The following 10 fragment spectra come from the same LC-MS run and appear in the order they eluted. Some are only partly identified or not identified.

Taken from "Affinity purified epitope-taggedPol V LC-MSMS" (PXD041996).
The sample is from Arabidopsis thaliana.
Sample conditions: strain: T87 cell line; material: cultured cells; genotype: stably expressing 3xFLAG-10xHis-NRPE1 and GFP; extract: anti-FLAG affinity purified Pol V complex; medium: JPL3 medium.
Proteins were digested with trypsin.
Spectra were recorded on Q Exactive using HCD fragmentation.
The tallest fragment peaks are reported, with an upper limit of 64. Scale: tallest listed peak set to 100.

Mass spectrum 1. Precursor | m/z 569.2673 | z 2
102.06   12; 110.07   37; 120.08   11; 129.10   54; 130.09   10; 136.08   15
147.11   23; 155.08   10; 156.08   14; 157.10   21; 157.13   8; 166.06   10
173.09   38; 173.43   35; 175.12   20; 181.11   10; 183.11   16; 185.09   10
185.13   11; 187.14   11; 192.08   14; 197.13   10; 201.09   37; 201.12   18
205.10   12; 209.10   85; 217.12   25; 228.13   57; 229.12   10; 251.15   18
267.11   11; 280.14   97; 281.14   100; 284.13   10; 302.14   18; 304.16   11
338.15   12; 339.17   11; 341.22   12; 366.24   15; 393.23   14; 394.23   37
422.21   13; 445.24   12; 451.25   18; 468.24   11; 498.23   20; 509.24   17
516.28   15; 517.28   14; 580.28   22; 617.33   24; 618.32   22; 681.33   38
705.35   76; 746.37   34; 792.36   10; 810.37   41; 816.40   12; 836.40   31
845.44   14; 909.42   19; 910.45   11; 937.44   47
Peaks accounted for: 175.12 = y1 +R, 304.16 = y2 +E, 517.28 = y4 +NV, 618.32 = y5 +T, 705.35 = y6 +S, 836.40 = y7 +M, 937.44 = y8 +T, 201.09 = b2 +AE, 302.14 = b3 +T, 284.13 = b3-H2O, 173.09 = a2, 102.06 = immonium E
Interpretation: AETMSTNVER
Conf.: very high, 99%
Formula: C44H76N14O19S | Observed mass: 1136.520 Da

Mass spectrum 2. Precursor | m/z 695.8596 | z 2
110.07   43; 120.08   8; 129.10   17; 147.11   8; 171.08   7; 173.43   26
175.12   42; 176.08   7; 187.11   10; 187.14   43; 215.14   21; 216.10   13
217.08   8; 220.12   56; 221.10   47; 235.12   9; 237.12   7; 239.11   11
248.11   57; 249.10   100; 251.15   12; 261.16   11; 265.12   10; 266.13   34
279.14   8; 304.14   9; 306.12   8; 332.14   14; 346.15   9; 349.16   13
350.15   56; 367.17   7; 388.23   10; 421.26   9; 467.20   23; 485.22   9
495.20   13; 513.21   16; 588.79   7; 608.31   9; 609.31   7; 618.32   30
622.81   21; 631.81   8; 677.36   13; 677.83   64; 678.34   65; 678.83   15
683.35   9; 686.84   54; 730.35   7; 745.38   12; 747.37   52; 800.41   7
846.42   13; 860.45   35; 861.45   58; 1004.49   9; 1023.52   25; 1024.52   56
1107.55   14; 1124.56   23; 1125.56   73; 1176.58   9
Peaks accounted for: 175.12 = y1 +R, 608.31 = y5, 745.38 = y6 +H, 846.42 = y7 +T, 1004.49 = y9 +SA, 1176.58 = y11 +AT, 588.79 = y11²⁺, 215.14 = b2 +TI, 187.14 = a2, 110.07 = immonium H
Interpretation: TIATSATHYNGVR
Conf.: very high, 99%
Formula: C59H95N19O20 | Observed mass: 1389.705 Da

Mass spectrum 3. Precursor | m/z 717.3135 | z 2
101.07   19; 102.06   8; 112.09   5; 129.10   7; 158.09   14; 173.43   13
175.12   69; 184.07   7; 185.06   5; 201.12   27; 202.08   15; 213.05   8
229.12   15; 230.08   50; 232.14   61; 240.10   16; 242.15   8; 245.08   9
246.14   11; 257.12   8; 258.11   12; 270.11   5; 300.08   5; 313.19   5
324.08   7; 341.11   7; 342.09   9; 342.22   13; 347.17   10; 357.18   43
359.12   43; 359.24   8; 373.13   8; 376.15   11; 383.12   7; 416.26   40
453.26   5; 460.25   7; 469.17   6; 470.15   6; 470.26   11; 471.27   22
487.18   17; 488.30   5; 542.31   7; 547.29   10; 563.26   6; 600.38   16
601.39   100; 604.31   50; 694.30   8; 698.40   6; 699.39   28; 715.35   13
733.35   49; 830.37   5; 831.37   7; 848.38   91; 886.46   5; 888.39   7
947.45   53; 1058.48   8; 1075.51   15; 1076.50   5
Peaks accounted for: 175.12 = y1 +R, 232.14 = y2 +G, 347.17 = y3 +D, 460.25 = y4 +L, 547.29 = y5 +S, 604.31 = y6 +G, 733.35 = y7 +E, 848.38 = y8 +D, 947.45 = y9 +V, 1075.51 = y10 +Q, 230.08 = b2 +ND, 359.12 = b3 +E, 487.18 = b4 +Q, 158.09 = y1-NH3, 715.35 = y7-H2O, 830.37 = y8-H2O, 1058.48 = y10-NH3, 213.05 = b2-NH3, 341.11 = b3-H2O, 342.09 = b3-NH3, 469.17 = b4-H2O, 470.15 = b4-NH3, 202.08 = a2, 201.12 = int. SL, 229.12 = int. LD, 240.10 = int. EQ-H2O, 245.08 = int. DE, 258.11 = int. EQ, 357.18 = int. EQV, 373.13 = int. DEQ, 101.07 = immonium Q, 102.06 = immonium E, 112.09 = immonium R-NH3
Interpretation: NDEQVDEGSLDGR
Conf.: very high, 99%
Formula: C55H88N18O27 | Observed mass: 1432.612 Da

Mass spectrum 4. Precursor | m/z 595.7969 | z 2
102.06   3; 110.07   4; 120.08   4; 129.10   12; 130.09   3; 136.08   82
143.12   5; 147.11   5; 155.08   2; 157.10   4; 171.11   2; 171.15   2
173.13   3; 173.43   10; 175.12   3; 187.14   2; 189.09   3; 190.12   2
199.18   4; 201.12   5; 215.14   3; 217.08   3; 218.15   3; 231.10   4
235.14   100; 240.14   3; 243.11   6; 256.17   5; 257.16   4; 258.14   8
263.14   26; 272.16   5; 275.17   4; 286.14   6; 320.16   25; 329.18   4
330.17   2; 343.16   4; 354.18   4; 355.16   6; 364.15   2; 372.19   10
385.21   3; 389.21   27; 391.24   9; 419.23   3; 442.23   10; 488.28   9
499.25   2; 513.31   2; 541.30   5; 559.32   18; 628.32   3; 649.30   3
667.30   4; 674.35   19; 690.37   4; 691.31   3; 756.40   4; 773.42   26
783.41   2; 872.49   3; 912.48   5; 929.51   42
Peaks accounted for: 175.12 = y1 +R, 691.31 = y5, 171.11 = b2 +GI, 258.14 = b3 +S, 628.32 = b6 +EIQ, 240.14 = b3-H2O, 143.12 = a2, 102.06 = immonium E
Interpretation: GISEIQVC(cam)ER
Conf.: low, 60%
Observed mass: 1189.579 Da
Likely interfering peptide: YVGVVDAVNQK [z=2] - 147.11 = y1, 263.14 = b2, 275.17 = y2, 320.16 = b3, 389.21 = y3, 419.23 = b4, 488.28 = y4, 559.32 = y5, 674.35 = y6, 773.42 = y7, 872.49 = y8, 929.51 = y9

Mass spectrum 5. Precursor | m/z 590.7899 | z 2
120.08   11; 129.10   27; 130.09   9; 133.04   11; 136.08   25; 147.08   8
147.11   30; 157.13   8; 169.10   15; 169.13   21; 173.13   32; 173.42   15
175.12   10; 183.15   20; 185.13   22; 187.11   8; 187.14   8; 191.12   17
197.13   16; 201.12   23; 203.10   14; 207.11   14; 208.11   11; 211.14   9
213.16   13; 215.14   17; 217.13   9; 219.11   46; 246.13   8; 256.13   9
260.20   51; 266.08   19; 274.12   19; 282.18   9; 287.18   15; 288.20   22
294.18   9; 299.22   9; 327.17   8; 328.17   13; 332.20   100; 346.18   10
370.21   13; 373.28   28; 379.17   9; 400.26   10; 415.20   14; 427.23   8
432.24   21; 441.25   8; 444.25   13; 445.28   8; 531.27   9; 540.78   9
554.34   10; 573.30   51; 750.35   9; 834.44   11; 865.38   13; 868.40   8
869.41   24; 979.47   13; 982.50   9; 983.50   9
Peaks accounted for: 147.11 = y1 +K, 260.20 = y2 +L, 834.44 = y7, 187.11 = b2 +VS, 129.10 = y1-H2O, 130.09 = y1-NH3, 169.10 = b2-H2O, 133.04 = immonium C(cam)
Interpretation: VSC(cam)C(cam)TVDVLK
Conf.: high, 90%
Formula: C48H85N13O17S2 | Observed mass: 1179.565 Da

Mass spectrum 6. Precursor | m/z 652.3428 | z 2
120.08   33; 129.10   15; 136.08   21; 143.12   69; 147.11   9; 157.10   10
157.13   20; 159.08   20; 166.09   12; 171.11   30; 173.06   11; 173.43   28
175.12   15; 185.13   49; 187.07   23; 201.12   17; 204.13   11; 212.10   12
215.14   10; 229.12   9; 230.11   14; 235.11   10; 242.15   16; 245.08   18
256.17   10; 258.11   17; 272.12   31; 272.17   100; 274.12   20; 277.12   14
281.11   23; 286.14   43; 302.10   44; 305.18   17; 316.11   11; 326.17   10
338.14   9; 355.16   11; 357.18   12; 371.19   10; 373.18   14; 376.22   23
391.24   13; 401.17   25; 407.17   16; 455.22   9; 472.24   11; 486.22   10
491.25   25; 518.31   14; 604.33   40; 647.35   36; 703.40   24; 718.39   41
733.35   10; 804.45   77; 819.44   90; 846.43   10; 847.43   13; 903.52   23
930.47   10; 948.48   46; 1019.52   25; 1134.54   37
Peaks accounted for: 147.11 = y1 +K, 204.13 = y2 +G, 305.18 = y3 +T, 376.22 = y4 +A, 491.25 = y5 +D, 604.33 = y6 +L, 703.40 = y7 +V, 804.45 = y8 +T, 903.52 = y9 +V, 157.10 = b2 +VG, 272.12 = b3 +D, 401.17 = b4 +E, 129.10 = a2, 212.10 = int. ATG-H2O, 230.11 = int. ATG, 302.10 = int. GDE
Interpretation: VGDEVTVLDATGK
Conf.: very high, 99%
Formula: C55H94N14O22 | Observed mass: 1302.671 Da

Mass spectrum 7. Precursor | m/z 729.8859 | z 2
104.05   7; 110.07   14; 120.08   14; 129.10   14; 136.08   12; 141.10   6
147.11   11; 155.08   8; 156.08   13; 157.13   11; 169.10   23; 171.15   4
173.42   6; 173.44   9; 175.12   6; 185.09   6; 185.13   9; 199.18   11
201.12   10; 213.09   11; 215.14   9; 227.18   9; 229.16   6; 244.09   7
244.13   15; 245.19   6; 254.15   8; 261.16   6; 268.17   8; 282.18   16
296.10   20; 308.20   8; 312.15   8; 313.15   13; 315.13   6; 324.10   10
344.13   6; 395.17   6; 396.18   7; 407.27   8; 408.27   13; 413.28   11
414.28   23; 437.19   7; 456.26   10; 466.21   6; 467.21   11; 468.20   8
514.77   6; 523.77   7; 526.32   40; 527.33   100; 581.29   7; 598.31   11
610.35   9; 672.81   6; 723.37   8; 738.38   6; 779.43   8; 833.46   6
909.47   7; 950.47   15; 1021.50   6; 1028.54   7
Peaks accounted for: 147.11 = y1 +K, 261.16 = y3 +GG, 723.37 = y7, 909.47 = y9 +SV, 523.77 = y10²⁺ +H, 581.29 = y11²⁺ +D, 185.13 = b2 +AL, 129.10 = y1-H2O, 244.13 = y3-NH3, 514.77 = y10-H2O²⁺, 157.13 = a2, 110.07 = immonium H, 120.08 = immonium F
Interpretation: ALIDHSVVESFGGK
Conf.: very high, 99%
Formula: C65H103N17O21 | Observed mass: 1457.757 Da

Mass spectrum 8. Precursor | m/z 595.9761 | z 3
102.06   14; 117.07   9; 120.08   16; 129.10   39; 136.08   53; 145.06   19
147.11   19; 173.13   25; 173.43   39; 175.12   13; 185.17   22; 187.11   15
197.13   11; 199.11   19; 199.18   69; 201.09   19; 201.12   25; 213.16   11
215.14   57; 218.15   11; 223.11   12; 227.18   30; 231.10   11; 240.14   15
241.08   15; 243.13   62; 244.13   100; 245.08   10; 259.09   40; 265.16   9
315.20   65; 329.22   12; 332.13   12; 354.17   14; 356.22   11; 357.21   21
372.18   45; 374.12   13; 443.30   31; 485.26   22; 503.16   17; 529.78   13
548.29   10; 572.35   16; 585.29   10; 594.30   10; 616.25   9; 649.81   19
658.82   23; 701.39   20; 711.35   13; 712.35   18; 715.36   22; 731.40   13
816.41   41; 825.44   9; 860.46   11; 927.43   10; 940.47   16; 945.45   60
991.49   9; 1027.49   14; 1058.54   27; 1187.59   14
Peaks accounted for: 147.11 = y1 +K, 218.15 = y2 +A, 315.20 = y3 +P, 443.30 = y4 +K, 572.35 = y5 +E, 701.39 = y6 +E, 816.41 = y7 +D, 945.45 = y8 +E, 1058.54 = y9 +I, 529.78 = y9²⁺, 1187.59 = y10 +E, 594.30 = y10²⁺, 658.82 = y11²⁺ +E, 715.36 = y12²⁺ +I, 145.06 = b2 +SG, 244.13 = b3 +V, 357.21 = b4 +I, 129.10 = y1-H2O, 201.12 = y2-NH3, 927.43 = y8-H2O, 585.29 = y10-H2O²⁺, 649.81 = y11-H2O²⁺, 117.07 = a2, 329.22 = a4, 354.17 = int. IEE-H2O, 356.22 = int. IIE, 372.18 = int. IEE, 374.12 = int. EDE, 485.26 = int. IIEE, 503.16 = int. EDEE, 102.06 = immonium E
Interpretation: SGVIIEEIEDEEKPAK
Conf.: very high, 99%
Formula: C77H128N18O30 | Observed mass: 1784.906 Da

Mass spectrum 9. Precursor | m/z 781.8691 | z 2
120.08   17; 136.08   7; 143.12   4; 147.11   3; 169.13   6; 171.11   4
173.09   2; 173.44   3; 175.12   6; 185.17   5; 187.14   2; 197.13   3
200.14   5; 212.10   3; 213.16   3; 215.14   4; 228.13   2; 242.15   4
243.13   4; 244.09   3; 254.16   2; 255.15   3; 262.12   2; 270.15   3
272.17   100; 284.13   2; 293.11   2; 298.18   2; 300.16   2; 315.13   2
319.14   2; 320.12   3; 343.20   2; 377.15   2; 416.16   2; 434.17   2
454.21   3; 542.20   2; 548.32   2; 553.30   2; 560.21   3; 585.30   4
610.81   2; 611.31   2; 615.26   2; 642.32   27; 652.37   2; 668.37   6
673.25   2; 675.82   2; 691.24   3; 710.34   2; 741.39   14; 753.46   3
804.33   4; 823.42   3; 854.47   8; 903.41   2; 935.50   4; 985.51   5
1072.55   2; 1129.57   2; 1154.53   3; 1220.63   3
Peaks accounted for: 175.12 = y1 +R, 272.17 = y2 +P, 585.30 = y5 +PTD, 642.32 = y6 +G, 741.39 = y7 +V, 854.47 = y8 +L, 985.51 = y9 +M, 1072.55 = y10 +S, 1129.57 = y11 +G, 262.12 = b3 +GGF, 319.14 = b4 +G, 434.17 = b5 +D, 255.15 = y2-NH3, 416.16 = b5-H2O, 560.21 = b7-H2O, 804.33 = b9-H2O, 185.17 = int. LV-CO, 213.16 = int. LV, 320.12 = int. FGD, 377.15 = int. GFGD, 120.08 = immonium F
Interpretation: GGFGDGSMLVGPTDPR
Conf.: very high, 99%
Formula: C66H103N19O23S | Observed mass: 1561.724 Da

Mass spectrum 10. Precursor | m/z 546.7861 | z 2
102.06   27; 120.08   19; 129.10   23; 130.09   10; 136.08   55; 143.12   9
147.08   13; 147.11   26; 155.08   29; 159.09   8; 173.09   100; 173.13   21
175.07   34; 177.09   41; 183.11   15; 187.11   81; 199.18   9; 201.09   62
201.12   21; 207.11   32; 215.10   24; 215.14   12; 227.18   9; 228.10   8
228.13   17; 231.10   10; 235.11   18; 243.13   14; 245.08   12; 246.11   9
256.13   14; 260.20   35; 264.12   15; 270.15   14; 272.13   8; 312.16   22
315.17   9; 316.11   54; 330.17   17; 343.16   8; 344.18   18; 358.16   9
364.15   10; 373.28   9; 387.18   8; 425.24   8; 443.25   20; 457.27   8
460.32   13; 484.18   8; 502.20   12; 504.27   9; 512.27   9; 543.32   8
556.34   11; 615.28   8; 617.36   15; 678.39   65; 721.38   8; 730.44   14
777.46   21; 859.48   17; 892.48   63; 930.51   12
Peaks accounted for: 147.11 = y1 +K, 260.20 = y2 +L, 373.28 = y3 +L, 460.32 = y4 +S, 678.39 = y6 +MS, 777.46 = y7 +V, 892.48 = y8 +D, 201.09 = b2 +AE, 316.11 = b3 +D, 129.10 = y1-H2O, 130.09 = y1-NH3, 173.09 = a2, 102.06 = immonium E
Interpretation: AEDVMSSLLK
Conf.: very high, 99%
Formula: C46H81N11O17S | Observed mass: 1091.558 Da